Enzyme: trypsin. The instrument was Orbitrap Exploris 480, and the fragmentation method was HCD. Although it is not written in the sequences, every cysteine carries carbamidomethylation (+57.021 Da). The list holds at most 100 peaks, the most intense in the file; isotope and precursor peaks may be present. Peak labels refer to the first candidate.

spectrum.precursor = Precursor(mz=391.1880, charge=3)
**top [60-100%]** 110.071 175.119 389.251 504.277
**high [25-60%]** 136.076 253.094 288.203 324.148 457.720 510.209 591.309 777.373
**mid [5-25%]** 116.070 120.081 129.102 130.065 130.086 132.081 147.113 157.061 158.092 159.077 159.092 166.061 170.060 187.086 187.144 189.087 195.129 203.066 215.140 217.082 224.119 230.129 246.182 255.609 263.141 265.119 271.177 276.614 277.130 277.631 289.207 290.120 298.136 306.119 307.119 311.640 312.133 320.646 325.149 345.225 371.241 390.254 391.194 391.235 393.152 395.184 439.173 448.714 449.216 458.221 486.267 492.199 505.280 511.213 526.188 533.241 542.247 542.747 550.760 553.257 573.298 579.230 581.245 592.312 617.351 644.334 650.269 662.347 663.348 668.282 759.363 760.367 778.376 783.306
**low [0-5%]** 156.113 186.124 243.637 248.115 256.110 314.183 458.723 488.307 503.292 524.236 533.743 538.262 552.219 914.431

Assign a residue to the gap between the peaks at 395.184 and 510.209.
Gap: 115.025 | Match: aspartate (D) | Residue mass: 115.027

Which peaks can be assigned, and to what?
175.12 -> y_1 +R; 288.20 -> y_2 +I; 389.25 -> y_3 +T; 195.13 -> y_3++; 504.28 -> y_4 +D; 591.31 -> y_5 +S; 662.35 -> y_6 +A; 777.37 -> y_7 +D; 914.43 -> y_8 +H; 457.72 -> y_8++; 550.76 -> y_9++ +W; 395.18 -> b_3 +AWH; 510.21 -> b_4 +D; 255.61 -> b_4++; 581.25 -> b_5 +A; 668.28 -> b_6 +S; 783.31 -> b_7 +D; 158.09 -> y_1-NH3; 271.18 -> y_2-NH3; 371.24 -> y_3-H2O; 186.12 -> y_3-H2O++; 486.27 -> y_4-H2O; 243.64 -> y_4-H2O++; 573.30 -> y_5-H2O; 644.33 -> y_6-H2O; 759.36 -> y_7-H2O; 448.71 -> y_8-H2O++; 542.25 -> y_9-NH3++; 189.09 -> b_3-H2O++; 492.20 -> b_4-H2O; 650.27 -> b_6-H2O; 230.13 -> a_2; 159.08 -> internal AS; 187.14 -> internal TI-CO; 203.07 -> internal SD; 215.14 -> internal TI; 217.08 -> internal DT; 253.09 -> internal HD; 324.15 -> internal WH; 439.17 -> internal WHD; 110.07 -> H immonium; 159.09 -> W immonium; 256.11 -> b_4++ isotope; 289.21 -> y_2 isotope; 325.15 -> internal WH isotope; 390.25 -> y_3 isotope; 449.22 -> y_8-H2O++ isotope; 458.22 -> y_8++ isotope; 458.72 -> y_8++ 2nd isotope; 505.28 -> y_4 isotope; 511.21 -> b_4 isotope; 542.75 -> y_9-NH3++ isotope; 592.31 -> y_5 isotope; 663.35 -> y_6 isotope; 760.37 -> y_7-H2O isotope; 778.38 -> y_7 isotope

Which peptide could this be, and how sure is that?
AWHDASDTIR (prob. 99%)

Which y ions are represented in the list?
y1, y2, y3, y4, y5, y6, y7, y8 and y9.

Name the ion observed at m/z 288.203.
The ion y_2 gives the peak at m/z 288.203; it corresponds to the last 2 residues (IR), charge 1+.

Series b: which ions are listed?
b3, b4, b5, b6 and b7.